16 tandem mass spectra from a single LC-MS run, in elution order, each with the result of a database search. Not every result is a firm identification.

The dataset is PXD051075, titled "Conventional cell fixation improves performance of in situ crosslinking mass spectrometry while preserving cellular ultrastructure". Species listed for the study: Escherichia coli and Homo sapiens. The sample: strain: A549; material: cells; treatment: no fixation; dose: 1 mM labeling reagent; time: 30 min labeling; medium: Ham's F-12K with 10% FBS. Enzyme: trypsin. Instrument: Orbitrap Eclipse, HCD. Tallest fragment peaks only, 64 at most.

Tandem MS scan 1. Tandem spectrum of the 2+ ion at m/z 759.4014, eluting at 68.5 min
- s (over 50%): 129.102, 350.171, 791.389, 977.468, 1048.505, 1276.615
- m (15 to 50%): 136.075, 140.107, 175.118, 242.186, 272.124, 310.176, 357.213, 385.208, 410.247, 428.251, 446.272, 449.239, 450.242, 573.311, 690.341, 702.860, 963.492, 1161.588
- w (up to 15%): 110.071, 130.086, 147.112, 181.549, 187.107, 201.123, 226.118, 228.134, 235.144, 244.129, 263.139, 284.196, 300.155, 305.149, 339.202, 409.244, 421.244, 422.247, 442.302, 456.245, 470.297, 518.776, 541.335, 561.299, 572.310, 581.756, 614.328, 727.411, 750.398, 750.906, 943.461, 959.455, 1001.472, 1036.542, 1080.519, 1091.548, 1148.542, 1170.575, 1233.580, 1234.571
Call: IKDIAWTEDSK[+56.0262]R
Est. probability: 0.90
Other possibilities: none close
Chemical formula: C67H108N18O22; Precursor error: -0.2 ppm; Backbone bonds with an ion: 10 of 11; Protein match: WD repeat-containing protein 1 (WDR1, O75083); Taxon: Homo sapiens; Measured neutral mass: 1516.788 Da
Peak annotations:
1048.505: y8
977.468: y7
1276.615: y10
791.389: y6
357.213: b3
1161.588: y9
446.272: y3
702.860: y11 2+
242.186: b2
175.118: y1
428.251: internal KDIA
690.341: y5
561.299: y4
541.335: b5
442.302: a4
470.297: b4
244.129: internal KD
339.202: b3-H2O
300.155: internal DIA
727.411: b6
750.398: parent-H2O 2+
959.455: y7-H2O

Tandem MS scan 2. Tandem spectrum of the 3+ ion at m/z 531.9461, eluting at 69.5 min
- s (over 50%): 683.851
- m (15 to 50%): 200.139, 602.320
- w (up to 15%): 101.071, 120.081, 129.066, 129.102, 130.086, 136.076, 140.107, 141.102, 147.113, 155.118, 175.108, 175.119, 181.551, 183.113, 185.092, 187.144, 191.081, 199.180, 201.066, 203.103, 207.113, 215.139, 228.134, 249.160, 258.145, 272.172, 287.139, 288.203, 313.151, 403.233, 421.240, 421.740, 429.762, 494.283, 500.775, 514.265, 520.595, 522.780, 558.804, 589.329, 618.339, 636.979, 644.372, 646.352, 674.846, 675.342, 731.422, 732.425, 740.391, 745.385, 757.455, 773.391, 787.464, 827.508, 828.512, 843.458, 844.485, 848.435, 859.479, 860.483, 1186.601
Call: NIYSEELRETK[+56.0262]R
Est. probability: 0.85
Other possibilities: none close
Chemical formula: C68H112N20O24; Precursor error: +0.4 ppm; Backbone bonds with an ion: 8 of 11; Protein match: Prelamin-A/C (LMNA, P02545); Taxon: Homo sapiens; Measured neutral mass: 1592.816 Da
Peak annotations:
683.851: y10 2+
200.139: a2
602.320: y9 2+
136.076: immonium Y
175.119: y1
228.134: b2
429.762: y6 2+
558.804: y8 2+
675.342: y10-NH3 2+
494.283: y7 2+
674.846: y10-H2O 2+
740.391: y11 2+
589.329: y4
1186.601: y9-NH3

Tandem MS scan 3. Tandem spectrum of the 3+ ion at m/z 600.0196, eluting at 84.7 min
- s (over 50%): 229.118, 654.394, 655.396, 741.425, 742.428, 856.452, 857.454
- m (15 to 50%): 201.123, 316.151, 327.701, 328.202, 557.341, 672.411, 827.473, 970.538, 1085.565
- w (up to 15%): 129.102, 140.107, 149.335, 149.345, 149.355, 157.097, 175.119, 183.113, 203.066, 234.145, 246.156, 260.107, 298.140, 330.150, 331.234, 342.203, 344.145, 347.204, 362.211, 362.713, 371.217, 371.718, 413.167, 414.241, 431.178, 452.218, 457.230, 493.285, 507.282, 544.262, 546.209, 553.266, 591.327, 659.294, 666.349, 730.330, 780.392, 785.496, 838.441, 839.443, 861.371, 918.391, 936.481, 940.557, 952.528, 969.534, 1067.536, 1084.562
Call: no confident match
Measured neutral mass: 1797.037 Da

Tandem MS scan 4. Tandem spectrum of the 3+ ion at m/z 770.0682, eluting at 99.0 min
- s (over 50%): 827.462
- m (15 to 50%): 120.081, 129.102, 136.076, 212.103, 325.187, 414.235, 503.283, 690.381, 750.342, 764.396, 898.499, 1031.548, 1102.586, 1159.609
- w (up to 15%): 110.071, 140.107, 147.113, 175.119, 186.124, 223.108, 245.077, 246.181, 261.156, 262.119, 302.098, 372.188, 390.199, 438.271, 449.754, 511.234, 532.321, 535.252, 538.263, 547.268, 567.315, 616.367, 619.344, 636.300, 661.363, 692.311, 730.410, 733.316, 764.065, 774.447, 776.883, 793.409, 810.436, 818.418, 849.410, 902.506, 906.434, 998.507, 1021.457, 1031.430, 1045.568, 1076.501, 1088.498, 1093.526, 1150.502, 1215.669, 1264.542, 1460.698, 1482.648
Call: QK[+56.0262]HSQAVEELAEQLEQTKR
Est. probability: 0.80
Other possibilities: none close
Measured neutral mass: 2307.183 Da
Peak annotations:
1102.586: y9
764.396: parent-NH3 3+
1031.548: y8
774.447: y6
764.065: parent-H2O 3+
661.363: y5
902.506: y7
538.263: b9-H2O 2+
1076.501: b9-NH3
547.268: b9 2+
532.321: y4
175.119: y1
998.507: y17 2+
110.071: immonium H
1093.526: b9
818.418: b7-NH3
1215.669: y10

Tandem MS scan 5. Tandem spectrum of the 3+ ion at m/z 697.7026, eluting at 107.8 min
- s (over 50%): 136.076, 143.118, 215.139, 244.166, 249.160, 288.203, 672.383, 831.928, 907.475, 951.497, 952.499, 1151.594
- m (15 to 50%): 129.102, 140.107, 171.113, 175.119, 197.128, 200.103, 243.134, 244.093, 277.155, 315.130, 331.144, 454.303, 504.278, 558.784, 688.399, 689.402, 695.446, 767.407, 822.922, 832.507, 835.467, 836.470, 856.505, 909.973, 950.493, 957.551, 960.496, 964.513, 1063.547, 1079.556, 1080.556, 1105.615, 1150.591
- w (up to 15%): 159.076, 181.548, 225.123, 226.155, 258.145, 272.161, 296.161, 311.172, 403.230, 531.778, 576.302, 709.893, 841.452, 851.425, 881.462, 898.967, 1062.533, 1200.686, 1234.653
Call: YIDQEELNKTK[+56.0262]PIWTR with an M+1 precursor
Est. probability: 0.40
Other possibilities: none close
Measured neutral mass: 2090.086 Da (M+1 peak)
Peak annotations:
249.160: a2
136.076: immonium Y
672.383: y5
907.475: y14 2+
957.551: y7
175.119: y1
277.155: b2
856.505: y6
841.452: y13-NH3 2+
898.967: b14-H2O 2+

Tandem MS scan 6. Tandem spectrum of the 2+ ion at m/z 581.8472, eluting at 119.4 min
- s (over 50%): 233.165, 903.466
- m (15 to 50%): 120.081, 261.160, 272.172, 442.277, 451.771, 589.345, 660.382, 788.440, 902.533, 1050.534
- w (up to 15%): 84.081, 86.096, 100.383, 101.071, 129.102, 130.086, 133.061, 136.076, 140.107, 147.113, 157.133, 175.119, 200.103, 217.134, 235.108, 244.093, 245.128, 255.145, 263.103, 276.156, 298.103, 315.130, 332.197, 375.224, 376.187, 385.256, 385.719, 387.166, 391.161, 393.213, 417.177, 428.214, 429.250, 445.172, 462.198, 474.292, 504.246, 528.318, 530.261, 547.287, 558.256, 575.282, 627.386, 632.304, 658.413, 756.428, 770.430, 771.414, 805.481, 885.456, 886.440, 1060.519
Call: FLPFK[+56.0262]VVEK
Est. probability: 0.90
Other possibilities: none close
Chemical formula: C59H91N11O13; Precursor error: +0.1 ppm; Backbone bonds with an ion: 7 of 8; Protein match: Endoplasmic reticulum chaperone BiP (HSPA5, P11021); Taxon: Homo sapiens; Measured neutral mass: 1161.680 Da
Peak annotations:
233.165: a2
120.081: immonium F
451.771: y7 2+
902.533: y7
261.160: b2
86.096: immonium L/I
429.250: internal PFK[+56.0262]
805.481: y6
528.318: internal PFK[+56.0262]V
658.413: y5
627.386: internal PFK[+56.0262]VV
147.113: y1
129.102: y1-H2O
474.292: y4
756.428: internal PFK[+56.0262]VVE
84.081: immonium K-NH3
130.086: y1-NH3
375.224: y3
276.156: y2

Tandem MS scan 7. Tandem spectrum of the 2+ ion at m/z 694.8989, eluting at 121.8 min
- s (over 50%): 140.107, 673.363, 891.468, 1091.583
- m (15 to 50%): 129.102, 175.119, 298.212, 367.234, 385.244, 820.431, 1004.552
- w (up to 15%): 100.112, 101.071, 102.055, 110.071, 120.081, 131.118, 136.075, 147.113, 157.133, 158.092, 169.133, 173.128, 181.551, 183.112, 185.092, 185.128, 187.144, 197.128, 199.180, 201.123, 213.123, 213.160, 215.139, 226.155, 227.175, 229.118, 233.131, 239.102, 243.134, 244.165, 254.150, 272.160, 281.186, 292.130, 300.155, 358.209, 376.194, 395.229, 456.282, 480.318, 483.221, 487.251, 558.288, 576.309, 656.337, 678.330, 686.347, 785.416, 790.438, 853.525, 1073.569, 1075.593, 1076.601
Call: LK[+56.0262]SIAFPSIGSGR
Est. probability: 0.90
Other possibilities: none close
Chemical formula: C63H105N17O18; Precursor error: +0.6 ppm; Backbone bonds with an ion: 8 of 12; Protein match: Core histone macro-H2A.1 (MACROH2A1, O75367); Taxon: Homo sapiens; Measured neutral mass: 1387.783 Da
Peak annotations:
1091.583: y11
673.363: y7
891.468: y9
298.212: b2
820.431: y8
385.244: b3
1004.552: y10
367.234: b3-H2O
175.119: y1
120.081: immonium F
272.160: internal K[+56.0262]S
201.123: internal SI
281.186: b2-NH3
376.194: y4
480.318: b4-H2O
244.165: internal K[+56.0262]S-CO
157.133: internal IA-CO
656.337: y7-NH3
254.150: internal K[+56.0262]S-H2O
1073.569: y11-H2O
456.282: internal K[+56.0262]SIA
173.128: internal SI-CO
576.309: y6
185.128: internal IA
183.112: internal SI-H2O
158.092: y1-NH3
185.092: internal PS

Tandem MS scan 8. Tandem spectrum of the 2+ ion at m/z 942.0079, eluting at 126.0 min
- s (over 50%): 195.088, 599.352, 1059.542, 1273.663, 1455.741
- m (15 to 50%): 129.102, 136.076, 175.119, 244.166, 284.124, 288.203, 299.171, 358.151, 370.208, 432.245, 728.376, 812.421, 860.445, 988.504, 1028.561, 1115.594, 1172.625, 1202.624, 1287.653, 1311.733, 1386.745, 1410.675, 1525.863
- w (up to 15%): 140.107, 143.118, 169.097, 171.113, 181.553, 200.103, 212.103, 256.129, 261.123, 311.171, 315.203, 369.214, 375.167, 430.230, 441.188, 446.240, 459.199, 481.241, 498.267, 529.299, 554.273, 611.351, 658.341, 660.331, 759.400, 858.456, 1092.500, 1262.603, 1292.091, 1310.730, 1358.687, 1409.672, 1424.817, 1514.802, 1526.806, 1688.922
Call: GHYTIGK[+57.0215]EIIDPVLDR
Est. probability: 0.30
Other possibilities: GHYTIGKEIID[+57.0215]PVLDR 0.05
Measured neutral mass: 1882.001 Da
Peak annotations, taking the likeliest candidate:
599.352: y5
195.088: b2
1311.733: y11
175.119: y1
358.151: b3
1525.863: y13
136.076: immonium Y
441.188: b4-H2O
1424.817: y12
459.199: b4
554.273: b5-H2O
1688.922: y14

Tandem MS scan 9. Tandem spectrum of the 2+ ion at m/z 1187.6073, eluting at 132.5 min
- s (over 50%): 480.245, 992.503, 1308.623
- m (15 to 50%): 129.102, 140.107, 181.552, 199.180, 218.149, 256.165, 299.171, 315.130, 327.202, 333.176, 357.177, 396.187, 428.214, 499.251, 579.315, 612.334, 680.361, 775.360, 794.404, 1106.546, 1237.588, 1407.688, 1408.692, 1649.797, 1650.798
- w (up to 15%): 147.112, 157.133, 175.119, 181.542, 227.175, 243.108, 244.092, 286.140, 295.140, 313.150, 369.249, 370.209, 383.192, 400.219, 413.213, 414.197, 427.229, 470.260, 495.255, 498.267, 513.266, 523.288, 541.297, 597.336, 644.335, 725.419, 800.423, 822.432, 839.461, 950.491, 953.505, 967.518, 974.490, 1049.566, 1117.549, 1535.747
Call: LIGDAAK[+56.0262]NQVAMNPTNTVFDAK
Est. probability: 0.90
Other possibilities: none close
Chemical formula: C103H168N28O34S; Precursor error: +0.1 ppm; Backbone bonds with an ion: 17 of 21; Protein match: Heat shock cognate 71 kDa protein (HSPA8, P11142); Taxon: Homo sapiens; Measured neutral mass: 2373.200 Da
Peak annotations:
992.503: y9
1308.623: y12
480.245: y4
1106.546: y10
218.149: y2
1237.588: y11
333.176: y3
199.180: a2
1408.692: y13 13C
579.315: y5
1407.688: y13
1650.798: y15 13C
1649.797: y15
680.361: y6
327.202: internal AAK[+56.0262]
129.102: y1-H2O
315.130: internal GDAA
357.177: internal IGDA
794.404: y7
299.171: internal K[+56.0262]N
256.165: internal AK[+56.0262]
427.229: internal K[+56.0262]NQ
725.419: b7
967.518: b9
523.288: b6-H2O
414.197: internal PTNT
244.092: internal GDA
313.150: internal NPT
950.491: b9-NH3
147.112: y1
243.108: internal NQ
1535.747: y14
839.461: b8
974.490: y9-H2O
413.213: internal NQVA
541.297: b6
822.432: b8-NH3
295.140: internal NPT-H2O
1049.566: b10-NH3
227.175: b2
498.267: internal AK[+56.0262]NQ
470.260: b5
513.266: internal PTNTV
286.140: internal IGD
370.209: internal AK[+56.0262]N

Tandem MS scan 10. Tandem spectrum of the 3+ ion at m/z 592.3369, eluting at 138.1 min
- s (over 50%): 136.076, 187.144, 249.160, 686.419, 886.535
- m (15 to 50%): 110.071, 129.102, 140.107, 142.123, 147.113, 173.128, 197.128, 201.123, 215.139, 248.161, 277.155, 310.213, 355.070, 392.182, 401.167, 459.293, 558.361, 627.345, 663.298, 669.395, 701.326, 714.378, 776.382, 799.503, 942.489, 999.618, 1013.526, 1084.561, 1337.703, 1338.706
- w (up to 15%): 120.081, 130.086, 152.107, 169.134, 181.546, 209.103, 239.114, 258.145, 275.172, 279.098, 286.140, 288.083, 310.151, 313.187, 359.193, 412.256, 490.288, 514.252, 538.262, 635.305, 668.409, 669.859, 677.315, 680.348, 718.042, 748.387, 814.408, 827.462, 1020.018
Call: IYVDDGLISLQVK[+56.0262]QK
Est. probability: 0.90
Other possibilities: none close
Chemical formula: C81H135N19O25; Precursor error: +0.7 ppm; Backbone bonds with an ion: 10 of 14; Protein match: Pyruvate kinase PKM (PKM, P14618); Taxon: Homo sapiens; Measured neutral mass: 1773.989 Da
Peak annotations:
886.535: y7
249.160: a2
136.076: immonium Y
686.419: y5
459.293: y3
558.361: y4
277.155: b2
799.503: y6
776.382: b7
129.102: y1-H2O
401.167: internal DDGL
663.298: b6
669.395: y5-NH3
999.618: y8
147.113: y1
286.140: internal DGL
288.083: internal DDG
258.145: y2-NH3
275.172: y2
748.387: a7
130.086: y1-NH3
412.256: internal QVK[+56.0262]
635.305: a6

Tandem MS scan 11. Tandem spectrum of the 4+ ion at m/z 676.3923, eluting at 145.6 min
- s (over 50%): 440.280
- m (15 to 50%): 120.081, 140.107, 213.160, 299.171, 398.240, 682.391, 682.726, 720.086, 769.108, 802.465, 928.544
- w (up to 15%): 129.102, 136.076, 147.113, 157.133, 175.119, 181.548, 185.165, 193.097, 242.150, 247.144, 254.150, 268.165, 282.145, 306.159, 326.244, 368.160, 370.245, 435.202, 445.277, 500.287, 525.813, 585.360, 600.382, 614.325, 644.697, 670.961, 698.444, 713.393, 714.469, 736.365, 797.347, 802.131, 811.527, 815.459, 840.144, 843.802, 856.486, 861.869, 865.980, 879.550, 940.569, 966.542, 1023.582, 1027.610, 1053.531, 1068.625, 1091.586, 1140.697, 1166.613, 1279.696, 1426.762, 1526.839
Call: K[+56.0262]NVFIIGATNRPDIIDPAILRPGR
Est. probability: 0.40
Other possibilities: none close
Measured neutral mass: 2701.540 Da
Peak annotations:
440.280: y8 2+
769.108: y21 3+
682.726: y19 3+ 13C
299.171: b2
802.465: y22 3+ 13C
398.240: b3
682.391: y19 3+
120.081: immonium F
720.086: y20 3+
644.697: y18 3+
802.131: y22 3+
175.119: y1
282.145: b2-NH3
242.150: internal IGA
157.133: a1
879.550: y8
370.245: a3
966.542: y18 2+
840.144: y23 3+

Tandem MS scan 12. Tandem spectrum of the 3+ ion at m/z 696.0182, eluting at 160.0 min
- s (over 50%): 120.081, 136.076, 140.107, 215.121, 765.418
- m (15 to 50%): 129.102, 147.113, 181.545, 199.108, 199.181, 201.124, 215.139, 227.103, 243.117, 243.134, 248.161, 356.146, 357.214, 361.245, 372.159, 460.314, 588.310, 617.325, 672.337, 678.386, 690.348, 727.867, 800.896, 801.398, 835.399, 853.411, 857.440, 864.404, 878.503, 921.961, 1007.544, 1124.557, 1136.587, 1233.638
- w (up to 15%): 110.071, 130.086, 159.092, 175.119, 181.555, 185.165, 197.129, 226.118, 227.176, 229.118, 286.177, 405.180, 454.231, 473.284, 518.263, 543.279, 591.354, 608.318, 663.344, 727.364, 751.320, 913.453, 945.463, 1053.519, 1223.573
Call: GETK[+56.0262]AFYPEEISSMVLTK
Est. probability: 0.90
Other possibilities: none close
Chemical formula: C94H148N20O31S; Precursor error: -0.6 ppm; Backbone bonds with an ion: 13 of 17; Protein match: Heat shock 70 kDa protein 1A (HSPA1A, P0DMV8); Taxon: Homo sapiens; Measured neutral mass: 2085.033 Da
Peak annotations:
765.418: y7
136.076: immonium Y
120.081: immonium F
1007.544: y9
356.146: internal PEE
227.103: internal PE
878.503: y8
617.325: y11 2+
678.386: y6
129.102: y1-H2O
853.411: b7
835.399: b7-H2O
1136.587: y10
1233.638: y11
215.139: internal LT
690.348: b6
248.161: y2
361.245: y3
147.113: y1
199.108: internal PE-CO
357.214: internal TK[+56.0262]A
201.124: internal IS
460.314: y4
243.134: internal EI
672.337: b6-H2O
454.231: b4-H2O
197.129: internal LT-H2O
608.318: y11-H2O 2+
591.354: y5
286.177: internal TK[+56.0262]
405.180: internal SSMV
543.279: b5
130.086: y1-NH3

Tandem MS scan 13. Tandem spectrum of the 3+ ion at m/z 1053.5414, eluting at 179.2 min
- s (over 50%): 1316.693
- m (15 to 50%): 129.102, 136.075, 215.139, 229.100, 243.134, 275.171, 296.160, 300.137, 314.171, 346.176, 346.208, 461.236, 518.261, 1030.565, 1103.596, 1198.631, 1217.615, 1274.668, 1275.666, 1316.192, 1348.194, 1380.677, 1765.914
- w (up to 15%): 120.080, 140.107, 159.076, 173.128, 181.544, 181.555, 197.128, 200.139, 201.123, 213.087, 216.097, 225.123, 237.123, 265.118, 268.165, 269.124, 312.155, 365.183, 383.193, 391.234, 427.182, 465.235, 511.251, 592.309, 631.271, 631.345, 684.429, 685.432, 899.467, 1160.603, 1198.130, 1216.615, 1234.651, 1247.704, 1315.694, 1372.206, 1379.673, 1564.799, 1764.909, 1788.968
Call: VTYTPMAPGSYLISIK[+57.0215]YGGPYHIGGSPFK
Est. probability: 0.35
Other possibilities: none close
Measured neutral mass: 3157.602 Da
Peak annotations:
1198.631: y22 2+ 13C
136.075: immonium Y
129.102: y1-H2O
461.236: y4-NH3
346.176: b3-H2O
300.137: internal PMA
1765.914: y16 13C
518.261: y5-NH3
1217.615: y12 13C
1198.130: y22 2+
1564.799: y14
201.123: b2
1764.909: y16
1216.615: y12
592.309: y6
631.345: internal PGSYLI
173.128: a2
391.234: y3
1379.673: y13
120.080: immonium F
465.235: b4

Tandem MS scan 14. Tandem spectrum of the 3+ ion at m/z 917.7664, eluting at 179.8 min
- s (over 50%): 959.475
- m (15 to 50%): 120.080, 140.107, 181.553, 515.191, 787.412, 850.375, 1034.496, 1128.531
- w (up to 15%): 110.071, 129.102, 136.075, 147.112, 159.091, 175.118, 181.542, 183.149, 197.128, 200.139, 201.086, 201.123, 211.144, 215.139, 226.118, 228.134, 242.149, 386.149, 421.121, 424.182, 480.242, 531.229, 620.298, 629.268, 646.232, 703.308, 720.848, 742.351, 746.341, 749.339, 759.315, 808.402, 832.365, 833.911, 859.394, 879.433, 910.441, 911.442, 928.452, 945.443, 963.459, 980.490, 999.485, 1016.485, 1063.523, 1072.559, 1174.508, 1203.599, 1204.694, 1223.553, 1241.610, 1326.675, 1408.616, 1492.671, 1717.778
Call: K[+56.0262]C[+57.0215]GETAFIAPQC[+57.0215]EMIPIEWVC[+57.0215]R
Est. probability: 0.70
Other possibilities: [+56.0262]-KC[+57.0215]GETAFIAPQC[+57.0215]EMIPIEWVC[+57.0215]R 0.10
Measured neutral mass: 2750.277 Da
Peak annotations, taking the likeliest candidate:
959.475: y7
120.080: immonium F
515.191: internal PQC[+57.0215]E
850.375: b7
1034.496: b9
226.118: internal PQ
1072.559: y8
1492.671: y11
1203.599: y9
646.232: internal PQC[+57.0215]EM
759.315: internal PQC[+57.0215]EMI
859.394: y13 2+
963.459: b8
175.118: y1
749.339: y5
480.242: y7 2+
620.298: y4
386.149: internal PQC[+57.0215]
703.308: b6
183.149: internal IP-CO
1016.485: b9-H2O
159.091: immonium W
211.144: internal IP
421.121: internal C[+57.0215]EM
1717.778: y13
832.365: b7-H2O

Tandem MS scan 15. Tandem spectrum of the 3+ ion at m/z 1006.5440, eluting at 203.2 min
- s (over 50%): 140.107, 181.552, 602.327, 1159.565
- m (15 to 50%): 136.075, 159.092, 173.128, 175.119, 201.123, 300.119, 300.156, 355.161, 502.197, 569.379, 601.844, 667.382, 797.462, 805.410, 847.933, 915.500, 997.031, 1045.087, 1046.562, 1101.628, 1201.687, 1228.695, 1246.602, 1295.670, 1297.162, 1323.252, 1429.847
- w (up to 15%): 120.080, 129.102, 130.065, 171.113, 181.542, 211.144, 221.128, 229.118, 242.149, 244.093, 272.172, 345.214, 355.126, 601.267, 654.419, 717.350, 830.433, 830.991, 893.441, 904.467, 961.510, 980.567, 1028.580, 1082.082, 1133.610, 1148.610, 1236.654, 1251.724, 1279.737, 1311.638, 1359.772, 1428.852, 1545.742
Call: EGN[+0.9840]ASGVSLLEALDTILPPTRPTDK[+56.0262]PLR
Est. probability: 0.40
Other possibilities: none close
Measured neutral mass: 3016.610 Da
Peak annotations:
1201.687: y21 2+
175.119: y1
1101.628: y19 2+
1045.087: y18 2+
569.379: y4
667.382: y11 2+
1323.252: y24 2+
1279.737: y23 2+
980.567: y17 2+
830.991: y14 2+
355.126: b4-H2O

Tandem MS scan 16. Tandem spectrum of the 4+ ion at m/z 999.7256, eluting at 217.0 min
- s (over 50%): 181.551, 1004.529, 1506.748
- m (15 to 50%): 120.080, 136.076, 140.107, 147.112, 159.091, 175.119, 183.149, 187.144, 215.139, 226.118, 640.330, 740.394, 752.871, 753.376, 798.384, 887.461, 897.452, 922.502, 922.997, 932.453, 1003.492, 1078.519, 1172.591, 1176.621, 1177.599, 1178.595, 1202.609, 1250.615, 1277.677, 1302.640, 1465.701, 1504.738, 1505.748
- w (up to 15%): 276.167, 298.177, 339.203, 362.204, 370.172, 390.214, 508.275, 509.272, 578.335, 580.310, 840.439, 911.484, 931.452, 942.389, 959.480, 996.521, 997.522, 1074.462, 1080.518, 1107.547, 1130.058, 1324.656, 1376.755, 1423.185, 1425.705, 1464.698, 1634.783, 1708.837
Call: IGYNPDTVAFVPISGWNGDNMLEPSANMPWFK[+57.0215]GWK
Est. probability: 0.30
Other possibilities: IGYNPDTVAFVPISGWNGDNMLEPSANM[+57.0215]PWFKGWK 0.05
Measured neutral mass: 3994.873 Da
Peak annotations, taking the likeliest candidate:
1506.748: y12 13C
1505.748: y12
136.076: immonium Y
120.080: immonium F
753.376: y12 2+
1250.615: y9
1178.595: b11 13C
159.091: immonium W
1177.599: b11
147.112: y1
1078.519: b10
390.214: y3
1634.783: y13
931.452: b9